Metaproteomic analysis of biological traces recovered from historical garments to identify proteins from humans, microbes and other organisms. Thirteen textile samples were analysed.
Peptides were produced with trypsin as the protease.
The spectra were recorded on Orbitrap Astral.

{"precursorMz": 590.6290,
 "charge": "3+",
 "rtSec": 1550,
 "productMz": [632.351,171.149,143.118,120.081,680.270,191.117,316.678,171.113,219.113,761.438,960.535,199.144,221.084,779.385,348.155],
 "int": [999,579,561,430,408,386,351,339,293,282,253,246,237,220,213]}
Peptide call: VVPYSAGM[+15.9949]GLM[+15.9949]PGGVFR (toss-up, 60%)
Observed mass: 1768.865 Da
What each peak is: [(632.351, "y6"), (171.149, "a2"), (143.118, "internal-GL-CO"), (120.081, "imm. F"), (316.678, "y6++"), (171.113, "internal-GL"), (199.144, "b2"), (779.385, "y7"), (348.155, "internal-PYS")]